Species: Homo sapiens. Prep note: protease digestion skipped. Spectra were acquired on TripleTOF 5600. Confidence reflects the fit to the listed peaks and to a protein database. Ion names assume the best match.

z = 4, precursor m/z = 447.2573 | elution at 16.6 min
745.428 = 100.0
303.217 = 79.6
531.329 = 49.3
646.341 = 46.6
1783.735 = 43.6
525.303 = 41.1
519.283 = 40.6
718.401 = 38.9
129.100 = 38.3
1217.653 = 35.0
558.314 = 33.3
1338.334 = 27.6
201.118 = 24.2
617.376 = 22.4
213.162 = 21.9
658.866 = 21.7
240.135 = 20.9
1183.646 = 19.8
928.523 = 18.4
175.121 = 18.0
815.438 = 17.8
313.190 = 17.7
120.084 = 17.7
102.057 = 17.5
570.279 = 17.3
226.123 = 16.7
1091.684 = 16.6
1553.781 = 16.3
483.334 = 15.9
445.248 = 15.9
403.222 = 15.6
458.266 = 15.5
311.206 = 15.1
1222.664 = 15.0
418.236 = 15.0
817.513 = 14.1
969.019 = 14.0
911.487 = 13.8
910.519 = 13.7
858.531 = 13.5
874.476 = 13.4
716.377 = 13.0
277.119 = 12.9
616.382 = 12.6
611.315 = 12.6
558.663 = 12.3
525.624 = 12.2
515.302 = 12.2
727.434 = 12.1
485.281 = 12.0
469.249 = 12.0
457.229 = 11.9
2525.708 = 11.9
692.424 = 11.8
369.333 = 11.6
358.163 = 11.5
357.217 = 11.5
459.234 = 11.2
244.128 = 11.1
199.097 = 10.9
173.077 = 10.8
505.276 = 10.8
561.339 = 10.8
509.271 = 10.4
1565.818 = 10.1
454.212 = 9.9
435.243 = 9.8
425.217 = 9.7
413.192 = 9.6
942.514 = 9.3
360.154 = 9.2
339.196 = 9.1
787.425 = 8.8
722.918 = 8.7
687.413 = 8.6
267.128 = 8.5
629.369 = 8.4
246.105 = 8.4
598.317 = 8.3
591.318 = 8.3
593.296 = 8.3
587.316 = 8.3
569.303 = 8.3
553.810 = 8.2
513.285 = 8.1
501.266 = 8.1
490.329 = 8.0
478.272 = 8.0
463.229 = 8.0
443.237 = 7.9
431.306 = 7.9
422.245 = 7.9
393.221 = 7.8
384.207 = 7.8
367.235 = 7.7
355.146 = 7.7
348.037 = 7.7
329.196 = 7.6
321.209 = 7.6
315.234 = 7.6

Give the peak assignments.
{"E immonium": 102.057, "y1": 175.121, "b2": 213.162, "y2": 303.217, "b7 2+": 357.217, "SGSQ internal": 360.154, "y3": 418.236, "y8-NH3 2+": 485.281, "y14 3+": 525.303, "y4": 531.329, "y15 3+": 558.314, "y12 2+": 658.866, "y13 2+": 722.918, "y6": 745.428, "y14 2+": 787.425, "b9-H2O": 910.519, "b9-NH3": 911.487, "b9": 928.523, "y11": 1217.653}

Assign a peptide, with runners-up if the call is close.
IVEKVSGSQIVDIDKR
Posterior probability: 99%
Runners-up: -

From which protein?
Gamma-aminobutyric acid receptor-associated protein-like 2 (GABARAPL2, P60520), residues 32 to 47.